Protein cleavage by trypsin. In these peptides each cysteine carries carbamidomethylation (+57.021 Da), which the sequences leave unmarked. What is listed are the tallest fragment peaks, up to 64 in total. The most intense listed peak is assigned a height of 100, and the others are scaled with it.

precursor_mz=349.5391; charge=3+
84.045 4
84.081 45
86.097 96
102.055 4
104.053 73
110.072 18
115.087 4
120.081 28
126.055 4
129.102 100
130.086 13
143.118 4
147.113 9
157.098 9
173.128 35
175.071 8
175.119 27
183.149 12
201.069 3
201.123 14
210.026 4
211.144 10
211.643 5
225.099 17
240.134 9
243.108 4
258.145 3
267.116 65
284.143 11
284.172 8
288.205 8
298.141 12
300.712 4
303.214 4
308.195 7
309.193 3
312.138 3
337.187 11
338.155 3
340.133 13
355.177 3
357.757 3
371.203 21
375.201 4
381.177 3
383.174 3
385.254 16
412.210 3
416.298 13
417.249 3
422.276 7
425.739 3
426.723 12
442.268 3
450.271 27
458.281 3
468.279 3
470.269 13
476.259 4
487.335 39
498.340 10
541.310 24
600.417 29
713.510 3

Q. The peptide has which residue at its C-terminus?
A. It is arginine (R).

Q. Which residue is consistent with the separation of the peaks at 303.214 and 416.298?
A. The interval measures 113.084 and matches leucine or isoleucine (L/I), residue mass 113.084.

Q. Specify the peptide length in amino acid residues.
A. Number of residues: 9.

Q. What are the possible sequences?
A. MDSLLALKR
Certainty: very high

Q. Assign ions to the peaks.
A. 86.097: Imm-L/I | 104.053: Imm-M | 84.081: Imm-K-NH3 | 487.335: y4 | 600.417: y5 | 175.119: y1 | 416.298: y3 | 300.712: y5++ | 303.214: y2 | 458.281: y8++

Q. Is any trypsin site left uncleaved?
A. Missed cleavages: 1; C-terminal to K8.

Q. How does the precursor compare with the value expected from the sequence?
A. Theoretical m/z 349.5391; mass error +0.1 ppm.

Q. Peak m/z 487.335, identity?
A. m/z 487.335 is due to y4, that is, the last 4 residues (ALKR), charge 1+.